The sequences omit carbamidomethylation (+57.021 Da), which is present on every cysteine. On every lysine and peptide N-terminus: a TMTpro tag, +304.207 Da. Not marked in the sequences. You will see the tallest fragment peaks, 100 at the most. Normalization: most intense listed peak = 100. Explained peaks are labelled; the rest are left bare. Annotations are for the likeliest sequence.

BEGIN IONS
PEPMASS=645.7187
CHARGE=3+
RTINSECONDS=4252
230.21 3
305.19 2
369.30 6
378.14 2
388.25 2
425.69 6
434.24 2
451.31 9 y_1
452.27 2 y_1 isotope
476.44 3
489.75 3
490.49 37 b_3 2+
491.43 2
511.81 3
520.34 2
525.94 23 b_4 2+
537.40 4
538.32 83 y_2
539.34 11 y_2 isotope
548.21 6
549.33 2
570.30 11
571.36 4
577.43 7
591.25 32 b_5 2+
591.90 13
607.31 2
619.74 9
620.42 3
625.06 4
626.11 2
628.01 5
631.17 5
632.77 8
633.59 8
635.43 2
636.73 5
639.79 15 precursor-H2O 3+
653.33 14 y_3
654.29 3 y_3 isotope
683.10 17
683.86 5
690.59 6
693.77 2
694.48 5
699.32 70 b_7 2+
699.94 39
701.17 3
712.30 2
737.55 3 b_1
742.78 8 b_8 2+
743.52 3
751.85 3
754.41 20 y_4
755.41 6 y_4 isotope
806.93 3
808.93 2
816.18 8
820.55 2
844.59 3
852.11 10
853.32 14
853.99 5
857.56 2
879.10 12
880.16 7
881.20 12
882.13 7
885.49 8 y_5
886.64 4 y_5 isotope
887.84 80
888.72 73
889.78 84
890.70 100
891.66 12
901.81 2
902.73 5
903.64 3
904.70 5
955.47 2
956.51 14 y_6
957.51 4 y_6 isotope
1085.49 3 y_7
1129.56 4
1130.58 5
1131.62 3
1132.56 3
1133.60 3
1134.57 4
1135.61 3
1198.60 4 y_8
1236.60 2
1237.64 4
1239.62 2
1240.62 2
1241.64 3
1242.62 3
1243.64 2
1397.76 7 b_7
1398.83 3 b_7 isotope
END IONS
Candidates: {"KLEAMTN[Deamidated]SK": "99%"}
Chemical formula: C66[13C]21H150N14[15N]6O25S | Error: +0.7 ppm | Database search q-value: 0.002 | Observed mass: 1934.134 Da

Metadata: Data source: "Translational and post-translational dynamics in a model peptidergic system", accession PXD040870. This sample is of Rattus norvegicus origin. Sample conditions: strain: Sprague Dawley; material: supraoptic nucleus (neuronal cell bodies); group: treatments mixed within TMT plex: control and 48 h water deprivation; fraction: 12. Digestion was done with trypsin. These are CID spectra acquired on Orbitrap Fusion Lumos. Fragment masses are of low resolution, good to about 0.5 m/z.